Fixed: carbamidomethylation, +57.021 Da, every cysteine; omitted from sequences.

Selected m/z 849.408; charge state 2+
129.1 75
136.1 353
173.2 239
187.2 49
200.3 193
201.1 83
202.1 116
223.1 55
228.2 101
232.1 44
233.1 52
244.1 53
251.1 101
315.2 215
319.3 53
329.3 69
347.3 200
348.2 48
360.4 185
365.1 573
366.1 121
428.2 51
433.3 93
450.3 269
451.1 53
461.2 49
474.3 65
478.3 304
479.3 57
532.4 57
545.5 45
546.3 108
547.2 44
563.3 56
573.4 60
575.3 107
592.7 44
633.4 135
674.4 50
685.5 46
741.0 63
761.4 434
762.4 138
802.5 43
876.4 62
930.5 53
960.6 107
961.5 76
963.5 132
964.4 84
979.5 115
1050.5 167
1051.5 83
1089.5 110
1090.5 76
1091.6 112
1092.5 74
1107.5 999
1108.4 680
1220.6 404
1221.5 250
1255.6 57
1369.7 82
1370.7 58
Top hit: YSNLIGSSDGATGDRGK
Certainty: high, 99%
Modifications: none
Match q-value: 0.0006
Protein match: Pectate lyase (SAMN02927916_1365, A0ABY0LHB7)
Position in protein: 228-244
Marked peaks: y12 = 1107.5, y12+i = 1108.4, b3 = 365.1, y8 = 761.4, y13 = 1220.6, b4 = 478.3, a4 = 450.3, y13+i = 1221.5, b3-H2O = 347.3, y3 = 360.4, y11 = 1050.5, y8+i = 762.4, y6 = 633.4, y10 = 963.5, b3+i = 366.1, y12-H2O = 1089.5, b2 = 251.1, y10+i = 964.4, y11+i = 1051.5, y1-H2O = 129.1, y9 = 876.4, b5-H2O = 573.4, b4+i = 479.3, y5 = 532.4, a5 = 563.3, a2 = 223.1, b2-H2O = 233.1, y2-NH3 = 187.2, b4-NH3 = 461.2

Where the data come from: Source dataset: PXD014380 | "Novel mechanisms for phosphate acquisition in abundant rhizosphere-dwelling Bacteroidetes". Sample source (organism): Flavobacterium sp. 316. Cultures in Minimal A medium (glucose) with 1.4 mM or 50 µM KH2PO4, harvested mid-exponential (~18 h); tryptic peptides, nanoLC reversed phase C18 (PepMap), Orbitrap Fusion, HCD with ion trap MS2, label-free quantification (MaxQuant). Experimental condition: strain: DSM2064 (UW101); treatment: phosphate deplete; dose: 50 µM KH2PO4; medium: Minimal A medium with glucose. The proteins underwent trypsin digestion. The instrument in this experiment was Orbitrap Fusion ETD. The fragment scans are low resolution (about ±0.5 m/z).